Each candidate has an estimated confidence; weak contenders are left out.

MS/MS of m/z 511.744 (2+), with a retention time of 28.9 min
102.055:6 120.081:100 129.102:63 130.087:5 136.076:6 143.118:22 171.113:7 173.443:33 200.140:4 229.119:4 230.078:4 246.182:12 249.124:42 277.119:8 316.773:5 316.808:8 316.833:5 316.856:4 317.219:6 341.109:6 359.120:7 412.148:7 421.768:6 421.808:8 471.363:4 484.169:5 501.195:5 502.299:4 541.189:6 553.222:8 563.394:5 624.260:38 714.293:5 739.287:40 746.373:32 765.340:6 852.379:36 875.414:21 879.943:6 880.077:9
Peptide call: FEEDNAAKV (0.99)
Explained intensity: 40%; Bond coverage: 5 of 8; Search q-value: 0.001; Protein: Pre-mRNA-splicing factor ATP-dependent RNA helicase PRP16 (DHX38, Q92620); Organism: Homo sapiens; Neutral mass: 1021.473 Da; Order taken from the database: E3-D4, N5-A6, K8-V9
Identified fragments: 102.055 Imm-E, 120.081 Imm-F, 246.182 y2, 249.124 a2, 277.119 b2, 317.219 y3, 341.109 int. EDN-H2O, 359.120 int. EDN, 502.299 y5, 746.373 y7, 875.414 y8

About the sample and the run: Sampled organism(s): Homo sapiens. The workflow contained no protease digestion step. Instrument of acquisition: Orbitrap Fusion.